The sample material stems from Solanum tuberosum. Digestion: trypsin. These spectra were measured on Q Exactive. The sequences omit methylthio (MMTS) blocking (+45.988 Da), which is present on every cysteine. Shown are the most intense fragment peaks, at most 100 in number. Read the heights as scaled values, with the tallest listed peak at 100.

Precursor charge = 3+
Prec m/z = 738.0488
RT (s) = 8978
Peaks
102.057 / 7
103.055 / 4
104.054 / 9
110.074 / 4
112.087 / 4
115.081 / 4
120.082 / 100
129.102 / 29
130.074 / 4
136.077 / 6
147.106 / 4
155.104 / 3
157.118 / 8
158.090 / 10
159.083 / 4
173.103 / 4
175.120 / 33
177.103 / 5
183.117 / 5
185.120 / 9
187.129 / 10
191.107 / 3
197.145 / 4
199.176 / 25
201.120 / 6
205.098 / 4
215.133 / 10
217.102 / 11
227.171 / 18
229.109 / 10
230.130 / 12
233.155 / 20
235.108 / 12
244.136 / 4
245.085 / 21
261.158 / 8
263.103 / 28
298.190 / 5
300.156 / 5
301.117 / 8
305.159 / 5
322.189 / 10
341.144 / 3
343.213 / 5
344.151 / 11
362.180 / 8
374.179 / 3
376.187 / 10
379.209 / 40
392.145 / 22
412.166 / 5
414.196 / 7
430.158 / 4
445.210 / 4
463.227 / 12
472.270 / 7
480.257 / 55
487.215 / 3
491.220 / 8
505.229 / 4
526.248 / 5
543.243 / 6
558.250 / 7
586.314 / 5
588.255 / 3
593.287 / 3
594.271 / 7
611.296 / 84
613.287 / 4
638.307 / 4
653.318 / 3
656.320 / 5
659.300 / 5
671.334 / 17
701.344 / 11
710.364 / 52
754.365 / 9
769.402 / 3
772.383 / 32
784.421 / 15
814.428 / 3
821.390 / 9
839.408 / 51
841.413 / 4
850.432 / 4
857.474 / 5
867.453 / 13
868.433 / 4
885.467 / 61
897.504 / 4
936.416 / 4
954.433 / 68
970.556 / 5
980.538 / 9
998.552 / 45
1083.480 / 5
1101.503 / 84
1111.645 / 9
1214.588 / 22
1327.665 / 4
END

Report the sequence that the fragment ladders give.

Precursor record: m/z 738.0488 | charge 3+ | neutral mass 2211.125 Da.

y series read C-terminus first; origin at water plus a proton (19.018):
y1 175.120: +156.102 = R
y2 322.189: +147.069 = F
y3 379.209: +57.020 = G
y4 480.257: +101.048 = T
y5 611.296: +131.039 = M
y6 710.364: +99.068 = V
y7 839.408: +129.044 = E
y8 954.433: +115.025 = D
y9 1101.503: +147.070 = F
y10 1214.588: +113.085 = L/I
y11 1327.665: +113.077 = L/I
Step from the final y ion to the whole peptide (MH+): 884.47 = a stretch that the mass alone does not identify

Reading the b ions from the N-terminus, with a proton (1.007) as the start:
b? 586.314: +585.307 = a stretch that the mass alone does not identify
b? 701.344: +115.030 = D
b? 772.383: +71.039 = A
b? 885.467: +113.084 = L/I
b? 998.552: +113.085 = L/I
b? 1111.645: +113.093 = L/I

So far the sequence reads [585.307 Da]DALLLFDEVMTGFR, with masses in place of the unread parts. Any L could be I.

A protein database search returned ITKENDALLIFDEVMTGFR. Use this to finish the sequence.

- ITKEN: calculated 585.312, observed 585.307
Total: 2211.125 Da calculated, 2211.125 Da from the precursor.

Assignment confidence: very strong
Explained peaks:
104.054,Imm-M
112.087,Imm-R-NH3
120.082,Imm-F
158.090,y1-NH3+
175.120,y1+
177.103,internal GF-CO
205.098,internal GF
235.108,internal FD-CO
261.158,internal IF
263.103,internal FD
300.156,internal DAL
301.117,internal NDA
305.159,y2-NH3+
322.189,y2+
362.180,y3-NH3+
376.187,internal IFD
379.209,y3+
392.145,internal FDE
414.196,internal NDAL
430.158,internal ENDA
463.227,y4-NH3+
480.257,y4+
487.215,internal KEND
505.229,internal IFDE
586.314,b5+
593.287,y5-H2O+
594.271,y5-NH3+
611.296,y5+
701.344,b6+
710.364,y6+
754.365,b7-H2O+
772.383,b7+
821.390,y7-H2O+
839.408,y7+
857.474,a8+
867.453,b8-H2O+
868.433,b8-NH3+
885.467,b8+
936.416,y8-H2O+
954.433,y8+
970.556,a9+
980.538,b9-H2O+
998.552,b9+
1101.503,y9+
1111.645,b10+
1214.588,y10+
1327.665,y11+